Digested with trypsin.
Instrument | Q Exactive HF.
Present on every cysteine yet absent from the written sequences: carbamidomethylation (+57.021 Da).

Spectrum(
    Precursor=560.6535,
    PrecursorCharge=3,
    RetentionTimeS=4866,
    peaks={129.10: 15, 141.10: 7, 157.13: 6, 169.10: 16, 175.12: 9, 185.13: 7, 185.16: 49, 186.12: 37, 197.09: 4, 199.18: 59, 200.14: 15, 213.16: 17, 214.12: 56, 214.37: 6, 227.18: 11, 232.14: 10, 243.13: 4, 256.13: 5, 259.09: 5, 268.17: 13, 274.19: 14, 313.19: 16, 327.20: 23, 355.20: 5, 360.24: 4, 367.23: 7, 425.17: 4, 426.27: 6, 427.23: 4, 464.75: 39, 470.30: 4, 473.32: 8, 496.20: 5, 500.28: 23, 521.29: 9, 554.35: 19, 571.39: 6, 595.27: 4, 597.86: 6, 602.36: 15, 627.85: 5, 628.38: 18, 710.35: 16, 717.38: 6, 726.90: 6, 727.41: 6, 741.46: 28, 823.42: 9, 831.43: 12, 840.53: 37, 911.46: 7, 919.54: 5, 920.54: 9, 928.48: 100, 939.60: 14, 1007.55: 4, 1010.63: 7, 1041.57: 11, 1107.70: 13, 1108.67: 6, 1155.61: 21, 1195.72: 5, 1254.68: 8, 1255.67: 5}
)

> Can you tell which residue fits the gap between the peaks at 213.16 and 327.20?
For a gap of 114.04, the match is asparagine (N), with residue mass 114.04.

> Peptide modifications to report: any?
No reportable modification.

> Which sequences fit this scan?
LVNVVNLPNDELKGR - 99%

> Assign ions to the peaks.
175.12 y_1, 185.16 a_2, 213.16 b_2, 232.14 y_2, 313.19 internal VNV, 327.20 b_3, 360.24 y_3, 426.27 b_4, 427.23 internal NVVN, 464.75 y_8(2+), 473.32 y_4, 521.29 y_9(2+), 602.36 y_5, 627.85 y_11(2+), 717.38 y_6, 831.43 y_7, 911.46 y_8-NH3, 928.48 y_8, 1041.57 y_9, 1155.61 y_10, 1254.68 y_11
Likely co-fragmented peptide: LIEESPAVVLKPEVR/3 at m/z 560.33, with 227.18 b_2, 274.19 y_2, 500.28 y_4, 628.38 y_5, 741.46 y_6, 840.53 y_7, 939.60 y_8, 1010.63 y_9